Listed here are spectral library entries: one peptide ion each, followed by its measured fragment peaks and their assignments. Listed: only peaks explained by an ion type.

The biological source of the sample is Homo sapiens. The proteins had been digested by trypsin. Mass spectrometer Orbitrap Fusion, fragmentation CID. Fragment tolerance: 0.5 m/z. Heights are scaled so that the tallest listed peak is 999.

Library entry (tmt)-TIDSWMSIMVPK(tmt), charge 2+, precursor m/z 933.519
[
375.91 [90] (y1)
443.98 [50] (b2)
472.95 [999] (y2)
473.92 [231] (y2 isotope)
558.91 [403] (b3)
559.92 [105] (b3 isotope)
571.97 [167] (y3)
572.96 [48] (y3 isotope)
645.93 [73] (b4)
703.03 [199] (y4)
703.95 [76] (y4 isotope)
803.99 [39] (a5)
813.96 [31] (b5-H2O)
831.99 [169] (b5)
832.97 [72] (b5 isotope)
903.09 [143] (y6)
904.08 [65] (y6 isotope)
962.98 [165] (b6)
964.03 [100] (b6 isotope)
1032.10 [61] (b7-H2O)
1050.10 [163] (b7)
1051.06 [63] (b7 isotope)
1145.18 [155] (b8-H2O)
1146.16 [125] (b8-H2O isotope)
1163.23 [180] (b8)
1164.16 [141] (b8 isotope)
1220.21 [41] (y8)
1221.28 [36] (y8 isotope)
1294.25 [403] (b9)
1295.26 [298] (b9 isotope)
1307.37 [293] (y9)
1308.29 [235] (y9 isotope)
1393.37 [809] (b10)
1394.35 [626] (b10 isotope)
1422.33 [39] (y10)
1423.31 [32] (y10 isotope)
]
How sure: very strong, 99%

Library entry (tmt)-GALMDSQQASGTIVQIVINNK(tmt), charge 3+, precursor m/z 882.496
[
375.94 [177] (y1)
489.96 [235] (y2)
490.99 [80] (y2 isotope)
586.93 [188] (y3-NH3)
603.94 [561] (y3)
604.92 [206] (y3 isotope)
700.01 [195] (y4-NH3 or b5-NH3)
717.00 [519] (y4 or b5)
735.90 [492] (b13-H2O++)
745.36 [86] (b13++)
794.44 [241] (b14++)
816.05 [378] (y5)
817.04 [202] (y5 isotope)
857.60 [69] (y14++)
915.52 [999] (b16++)
929.15 [211] (y6)
930.12 [83] (y6 isotope)
965.06 [910] (y16++ or b17++)
1021.60 [398] (b18++)
1057.22 [172] (y7)
1058.18 [130] (y7 isotope)
1060.09 [76] (b8)
1131.16 [176] (b9)
1132.10 [113] (b9 isotope)
1135.19 [218] (b20++ or y19-H2O++)
1156.28 [117] (y8)
1489.40 [101] (b13)
1490.41 [77] (b13 isotope)
1588.53 [90] (b14)
]
How sure: very strong, 99%

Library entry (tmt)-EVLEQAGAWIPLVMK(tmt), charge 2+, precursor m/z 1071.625
[
375.99 [65] (y1)
457.89 [97] (b2)
506.86 [123] (y2)
571.01 [110] (b3)
605.97 [65] (y3)
699.93 [107] (b4)
816.11 [999] (y5)
817.08 [373] (y5 isotope)
828.01 [313] (b5)
829.03 [63] (b5 isotope)
899.03 [256] (b6)
900.08 [102] (b6 isotope)
929.21 [321] (y6)
930.21 [79] (y6 isotope)
956.06 [163] (b7)
957.17 [36] (b7 isotope)
1027.08 [530] (b8)
1115.23 [259] (y7)
1116.26 [108] (y7 isotope)
1169.22 [47] (y8-NH3)
1185.23 [52] (a9)
1186.28 [137] (y8)
1187.31 [55] (y8 isotope)
1213.18 [399] (b9)
1214.14 [126] (b9 isotope)
1243.34 [362] (y9)
1244.33 [140] (y9 isotope)
1298.35 [39] (a10)
1309.38 [41] (b10-NH3)
1314.35 [159] (y10)
1315.40 [111] (y10 isotope)
1326.32 [739] (b10)
1327.35 [353] (b10 isotope)
1442.45 [79] (y11)
1443.39 [56] (y11 isotope)
1536.48 [60] (b12)
1571.48 [88] (y12)
1635.62 [73] (b13)
1684.67 [114] (y13)
1685.74 [38] (y13 isotope)
1766.53 [37] (b14)
]
How sure: very strong, 99%

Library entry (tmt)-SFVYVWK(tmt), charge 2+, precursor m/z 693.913
[
316.94 [114] (b1)
375.95 [215] (y1)
435.92 [75] (a2)
445.90 [37] (b2-H2O)
463.84 [303] (b2)
464.87 [69] (b2 isotope)
534.90 [110] (a3)
561.95 [776] (y2)
660.97 [439] (y3)
662.00 [111] (y3 isotope)
684.48 [298] (p-H2O++)
725.95 [533] (b4)
726.95 [274] (b4 isotope)
824.02 [985] (y4)
825.02 [999] (b5)
923.10 [353] (y5)
924.09 [140] (y5 isotope)
1011.13 [182] (b6)
1012.16 [88] (b6 isotope)
1070.19 [262] (y6)
1071.16 [135] (y6 isotope)
]
How sure: strong, 90%